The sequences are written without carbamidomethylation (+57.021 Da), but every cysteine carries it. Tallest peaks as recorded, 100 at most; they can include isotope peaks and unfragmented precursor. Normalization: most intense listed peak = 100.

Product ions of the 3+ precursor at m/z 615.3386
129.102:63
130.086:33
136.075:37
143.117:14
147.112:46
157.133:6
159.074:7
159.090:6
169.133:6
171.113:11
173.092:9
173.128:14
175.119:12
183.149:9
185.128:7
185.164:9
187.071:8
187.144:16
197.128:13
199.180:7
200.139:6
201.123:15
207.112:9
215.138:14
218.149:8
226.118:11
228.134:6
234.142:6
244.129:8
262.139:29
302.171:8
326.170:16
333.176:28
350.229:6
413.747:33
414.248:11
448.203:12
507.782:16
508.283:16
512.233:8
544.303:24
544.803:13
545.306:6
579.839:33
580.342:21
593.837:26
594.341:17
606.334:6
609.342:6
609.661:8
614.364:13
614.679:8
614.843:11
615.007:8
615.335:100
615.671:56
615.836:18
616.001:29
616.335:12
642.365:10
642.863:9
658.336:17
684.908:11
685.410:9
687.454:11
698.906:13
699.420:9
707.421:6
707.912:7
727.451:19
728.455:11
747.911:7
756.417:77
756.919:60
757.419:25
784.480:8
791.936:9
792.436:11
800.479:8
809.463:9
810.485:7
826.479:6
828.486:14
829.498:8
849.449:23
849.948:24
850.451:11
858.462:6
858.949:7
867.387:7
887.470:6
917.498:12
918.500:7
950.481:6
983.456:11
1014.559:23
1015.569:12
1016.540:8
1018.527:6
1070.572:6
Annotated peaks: 147.11 -> y1 +K | 262.14 -> y2 +D | 333.18 -> y3 +A | 448.20 -> y4 +D | 658.34 -> y6 +PL | 1018.53 -> y9 +FNV | 826.48 -> b7 | 413.75 -> b7++ | 544.30 -> b9++ +FN | 593.84 -> b10++ +V | 642.37 -> b11++ +P | 698.91 -> b12++ +L | 756.42 -> b13++ +D | 791.94 -> b14++ +A | 849.45 -> b15++ +D | 129.10 -> y1-H2O | 130.09 -> y1-NH3 | 244.13 -> y2-H2O | 809.46 -> b7-NH3 | 1070.57 -> b9-NH3 | 747.91 -> b13-NH3++ | 609.66 -> parent-NH3+++ | 615.34 -> parent+++ | 326.17 -> internal PLD | 512.23 -> internal PLDAD | 414.25 -> b7++ isotope | 544.80 -> b9++ isotope | 545.31 -> b9++ 2nd isotope | 594.34 -> b10++ isotope | 615.67 -> parent+++ isotope | 616.00 -> parent+++ 2nd isotope | 616.34 -> parent+++ 3rd isotope | 642.86 -> b11++ isotope | 756.92 -> b13++ isotope | 757.42 -> b13++ 2nd isotope | 792.44 -> b14++ isotope | 849.95 -> b15++ isotope | 850.45 -> b15++ 2nd isotope
Interpretation: RVLVRSDFNVPLDADK 99%
Elemental formula: C81H134N24O25
Mass error: -0.7 ppm
Share of listed intensity explained: 57%
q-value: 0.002
Stretches of unproven order: R1-D7, F8-N9
Another precursor seems to contribute: SLRSLGLTPDDVRVVSK (3+, m/z 614.69): 201.12 -> b2 | 234.14 -> y2 | 614.36 -> b6 | 687.45 -> y6 | 828.49 -> b8 | 917.50 -> y8 | 1014.56 -> y9

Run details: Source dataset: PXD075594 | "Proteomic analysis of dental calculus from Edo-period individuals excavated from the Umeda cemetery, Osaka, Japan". Sample details: organism: Homo sapiens; material: dental calculus (archaeological). The enzyme used for digestion was trypsin. The measurements used Q Exactive Plus as the mass spectrometer and HCD for fragmentation.